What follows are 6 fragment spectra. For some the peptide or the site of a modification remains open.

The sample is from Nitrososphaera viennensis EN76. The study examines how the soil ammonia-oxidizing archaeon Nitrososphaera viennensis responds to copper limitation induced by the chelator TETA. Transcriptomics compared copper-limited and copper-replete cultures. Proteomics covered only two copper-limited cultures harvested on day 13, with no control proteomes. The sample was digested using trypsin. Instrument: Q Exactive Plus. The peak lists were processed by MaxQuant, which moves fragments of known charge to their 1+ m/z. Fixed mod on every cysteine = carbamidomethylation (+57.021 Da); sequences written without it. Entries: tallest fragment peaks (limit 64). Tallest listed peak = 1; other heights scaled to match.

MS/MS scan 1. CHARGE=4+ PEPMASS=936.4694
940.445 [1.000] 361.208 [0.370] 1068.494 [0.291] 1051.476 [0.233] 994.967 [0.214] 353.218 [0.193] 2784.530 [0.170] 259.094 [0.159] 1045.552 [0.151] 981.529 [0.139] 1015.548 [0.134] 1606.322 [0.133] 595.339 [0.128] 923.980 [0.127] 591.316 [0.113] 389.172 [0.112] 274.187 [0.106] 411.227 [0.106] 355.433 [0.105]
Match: IYREIDKVLGQAMVETLETQEEVQGYEMVDVK - weak, 60%
Assigned peaks:
ion	m/z
int. EE	259.094
y3	361.208
y5	591.316
b16++	923.980
y8	940.445
y9-NH3	1051.476
y9	1068.494

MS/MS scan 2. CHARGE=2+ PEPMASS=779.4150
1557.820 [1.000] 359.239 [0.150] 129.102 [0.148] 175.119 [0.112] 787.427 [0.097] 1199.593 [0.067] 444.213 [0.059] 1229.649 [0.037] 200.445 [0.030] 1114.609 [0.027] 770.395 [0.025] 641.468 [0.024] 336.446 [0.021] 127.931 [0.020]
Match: KAEDQAKDVVDALR - strong, 90%
Mods: none
Chemical formula: C65H112N20O24
Monoisotopic mass: 1556.8158 Da
Precursor error: -0.2 ppm
Explained intensity: 87%
Backbone bonds with an ion: 5 of 13
Assigned peaks:
ion	m/z
y1	175.119
y3	359.239
b4	444.213
p-H2O++	770.395
y7	787.427
y10	1114.609
b11	1199.593
y11	1229.649
p	1557.820

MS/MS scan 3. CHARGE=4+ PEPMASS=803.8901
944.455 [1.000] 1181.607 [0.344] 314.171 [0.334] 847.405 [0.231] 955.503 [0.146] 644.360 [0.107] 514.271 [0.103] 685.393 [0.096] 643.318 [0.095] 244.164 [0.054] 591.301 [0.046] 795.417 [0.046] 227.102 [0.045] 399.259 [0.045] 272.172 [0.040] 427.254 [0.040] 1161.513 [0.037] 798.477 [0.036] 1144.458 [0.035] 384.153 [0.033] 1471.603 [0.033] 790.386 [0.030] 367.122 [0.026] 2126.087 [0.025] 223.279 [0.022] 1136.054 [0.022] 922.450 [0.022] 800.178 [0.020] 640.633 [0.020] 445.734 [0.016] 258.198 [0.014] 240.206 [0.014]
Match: SINKEILFYYESRQNPNGDPGFENQPR - strong, 90%
Mods: none
Chemical formula: C142H210N40O46
Monoisotopic mass: 3211.5323 Da
Precursor error: -0.3 ppm
Explained intensity: 54%
Backbone bonds with an ion: 9 of 26
Assigned peaks:
ion	m/z
y2	272.172
int. PNGD	384.153
y4	514.271
b14+++	591.301
y5	643.318
b6	685.393
y6	790.386
b7	798.477
y7	847.405
y8	944.455

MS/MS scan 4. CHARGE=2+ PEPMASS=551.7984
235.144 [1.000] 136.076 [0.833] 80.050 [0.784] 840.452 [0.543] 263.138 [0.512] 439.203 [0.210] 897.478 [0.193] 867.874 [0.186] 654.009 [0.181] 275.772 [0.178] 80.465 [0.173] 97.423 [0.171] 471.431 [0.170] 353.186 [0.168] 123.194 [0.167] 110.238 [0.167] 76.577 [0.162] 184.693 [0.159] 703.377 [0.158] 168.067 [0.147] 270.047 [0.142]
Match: YVLLSHNEK - weak, 60%
Assigned peaks:
ion	m/z
imm Y	136.076
a2	235.144
b2	263.138
y7	840.452

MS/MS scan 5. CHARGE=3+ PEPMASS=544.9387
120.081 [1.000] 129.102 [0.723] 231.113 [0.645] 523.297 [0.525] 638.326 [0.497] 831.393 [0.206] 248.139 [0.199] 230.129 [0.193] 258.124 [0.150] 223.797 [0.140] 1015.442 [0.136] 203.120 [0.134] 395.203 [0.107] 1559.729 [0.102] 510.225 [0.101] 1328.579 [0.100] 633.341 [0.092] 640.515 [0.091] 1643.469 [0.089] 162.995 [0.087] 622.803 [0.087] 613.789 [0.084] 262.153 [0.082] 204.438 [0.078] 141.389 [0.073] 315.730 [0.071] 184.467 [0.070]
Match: QFLTKDDFDGYRK - strong, 90%
Mods: none
Chemical formula: C74H109N19O23
Monoisotopic mass: 1631.7944 Da
Precursor error: -0.1 ppm
Explained intensity: 63%
Backbone bonds with an ion: 4 of 12
Assigned peaks:
ion	m/z
imm F	120.081
y1-H2O	129.102
a2	248.139
b2-H2O	258.124
y4++	262.153
y4	523.297
y10-H2O++	613.789
y10++	622.803
y5	638.326
b7-NH3	831.393
y8	1015.442

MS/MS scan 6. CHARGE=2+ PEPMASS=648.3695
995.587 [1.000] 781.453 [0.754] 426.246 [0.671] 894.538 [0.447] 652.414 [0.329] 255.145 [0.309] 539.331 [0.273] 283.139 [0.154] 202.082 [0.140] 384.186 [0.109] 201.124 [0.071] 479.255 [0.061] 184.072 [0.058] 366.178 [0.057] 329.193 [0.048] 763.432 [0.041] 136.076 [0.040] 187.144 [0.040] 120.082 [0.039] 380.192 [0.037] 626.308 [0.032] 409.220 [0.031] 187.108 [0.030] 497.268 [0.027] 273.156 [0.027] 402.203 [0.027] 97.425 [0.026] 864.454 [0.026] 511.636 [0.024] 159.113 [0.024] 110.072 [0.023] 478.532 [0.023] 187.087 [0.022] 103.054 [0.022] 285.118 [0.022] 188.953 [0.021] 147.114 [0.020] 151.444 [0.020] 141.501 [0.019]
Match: GGSVTLEIIPGPR - very strong, 99%
Mods: none
Chemical formula: C57H98N16O18
Monoisotopic mass: 1294.7245 Da
Precursor error: -0.0 ppm
Explained intensity: 87%
Backbone bonds with an ion: 8 of 12
Assigned peaks:
ion	m/z
int. SV-CO	159.113
b3-H2O	184.072
int. SV	187.108
int. VT	201.124
b3	202.082
y2-NH3	255.145
b4-H2O	283.139
y3	329.193
b5-H2O	384.186
y4-NH3	409.220
y4	426.246
b6-H2O	497.268
y5	539.331
y6	652.414
y7	781.453
y8	894.538
y9	995.587